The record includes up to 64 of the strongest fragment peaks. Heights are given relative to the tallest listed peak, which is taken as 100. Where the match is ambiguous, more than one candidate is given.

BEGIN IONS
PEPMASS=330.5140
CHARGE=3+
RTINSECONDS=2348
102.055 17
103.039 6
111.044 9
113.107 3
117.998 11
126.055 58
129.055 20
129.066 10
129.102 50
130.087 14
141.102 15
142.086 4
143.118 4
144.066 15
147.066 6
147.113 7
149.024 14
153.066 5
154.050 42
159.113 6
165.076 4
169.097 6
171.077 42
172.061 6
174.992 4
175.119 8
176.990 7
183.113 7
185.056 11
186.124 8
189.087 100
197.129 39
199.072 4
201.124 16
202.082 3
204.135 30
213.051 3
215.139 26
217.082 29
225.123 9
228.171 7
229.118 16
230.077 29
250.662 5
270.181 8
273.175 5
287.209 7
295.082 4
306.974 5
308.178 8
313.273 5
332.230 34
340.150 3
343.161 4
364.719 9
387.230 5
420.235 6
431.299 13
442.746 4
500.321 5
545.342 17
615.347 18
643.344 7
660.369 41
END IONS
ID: SEIDNVK(+57.02)K
Conf.: 75%
Next best: another sequence or form 25%
Neutral mass: 988.520 Da
Assignments: [(102.06, "imm E"), (129.10, "y1-H2O"), (130.09, "y1-NH3"), (147.11, "y1"), (189.09, "a2"), (199.07, "b2-H2O"), (217.08, "b2"), (273.18, "y4++"), (332.23, "y2"), (343.16, "IDN internal"), (387.23, "y6++"), (431.30, "y3"), (442.75, "y7-H2O++"), (545.34, "y4"), (643.34, "y5-NH3"), (660.37, "y5")]

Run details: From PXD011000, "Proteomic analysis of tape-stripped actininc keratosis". The sample was obtained from Homo sapiens. Sample conditions: material: skin stratum corneum (tape strip); clinical group: normal skin. Protease used: trypsin. Spectra were acquired by HCD fragmentation; the instrument was Q Exactive.